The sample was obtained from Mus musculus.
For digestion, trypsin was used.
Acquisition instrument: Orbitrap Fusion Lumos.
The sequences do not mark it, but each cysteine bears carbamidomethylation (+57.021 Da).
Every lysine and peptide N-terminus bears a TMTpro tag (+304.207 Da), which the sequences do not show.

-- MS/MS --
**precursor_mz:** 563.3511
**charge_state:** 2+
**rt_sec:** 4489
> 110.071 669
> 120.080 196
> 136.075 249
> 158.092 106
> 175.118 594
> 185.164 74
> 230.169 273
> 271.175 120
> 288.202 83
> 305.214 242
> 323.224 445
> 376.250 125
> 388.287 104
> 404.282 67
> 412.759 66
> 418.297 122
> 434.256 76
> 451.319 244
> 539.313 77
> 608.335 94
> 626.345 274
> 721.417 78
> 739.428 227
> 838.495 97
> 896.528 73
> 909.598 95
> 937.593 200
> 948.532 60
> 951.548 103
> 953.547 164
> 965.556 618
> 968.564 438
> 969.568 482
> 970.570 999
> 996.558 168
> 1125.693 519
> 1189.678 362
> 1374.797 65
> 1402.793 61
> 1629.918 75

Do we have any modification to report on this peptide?
Negative.

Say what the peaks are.
175.118	y1
288.202	y2
376.250	b1
539.313	b2
626.345	b3
739.428	b4
838.495	b5
158.092	y1-NH3
271.175	y2-NH3
608.335	b3-H2O
721.417	b4-H2O
1125.693	parent
136.075	Imm-Y
305.214	intact tag

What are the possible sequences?
AYSIVIR (near certain)

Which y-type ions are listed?
y1 and y2.